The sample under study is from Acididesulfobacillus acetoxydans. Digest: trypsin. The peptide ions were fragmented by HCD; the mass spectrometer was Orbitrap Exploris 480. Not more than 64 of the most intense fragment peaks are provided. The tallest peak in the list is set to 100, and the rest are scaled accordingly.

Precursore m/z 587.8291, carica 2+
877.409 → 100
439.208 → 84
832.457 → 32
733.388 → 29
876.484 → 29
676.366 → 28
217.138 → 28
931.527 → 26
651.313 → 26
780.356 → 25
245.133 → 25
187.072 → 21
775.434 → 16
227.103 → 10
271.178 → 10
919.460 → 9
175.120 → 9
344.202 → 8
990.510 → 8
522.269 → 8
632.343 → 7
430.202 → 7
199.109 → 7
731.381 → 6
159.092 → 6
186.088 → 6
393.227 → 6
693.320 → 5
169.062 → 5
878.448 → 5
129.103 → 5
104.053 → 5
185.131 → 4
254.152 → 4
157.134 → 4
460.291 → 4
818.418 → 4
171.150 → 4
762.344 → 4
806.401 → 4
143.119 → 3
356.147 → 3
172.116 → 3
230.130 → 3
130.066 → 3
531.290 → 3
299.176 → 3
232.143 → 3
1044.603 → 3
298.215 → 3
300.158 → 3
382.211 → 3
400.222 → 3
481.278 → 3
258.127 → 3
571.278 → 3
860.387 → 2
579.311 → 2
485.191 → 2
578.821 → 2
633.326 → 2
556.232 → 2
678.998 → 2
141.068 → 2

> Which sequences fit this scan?
AGGLTVSEALTR
Match probability: 0.99

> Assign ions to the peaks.
175.120 [y(1)+], 460.291 [y(4)+], 676.366 [y(6)+], 775.434 [y(7)+], 876.484 [y(8)+], 186.088 [b(3)+], 299.176 [b(4)+], 400.222 [b(5)+], 382.211 [b(5)-H2O+], 481.278 [b(6)-H2O+], 271.178 [a(4)+], 578.821 [parent-H2O++], 579.311 [parent-NH3++]
Looks chimeric with: EGLPEEEAFR, charge 2, m/z 588.78; its peaks: 187.072 [b(2)+], 300.158 [b(3)+], 393.227 [y(3)+], 522.269 [y(4)+], 651.313 [y(5)+], 780.356 [y(6)+], 877.409 [y(7)+]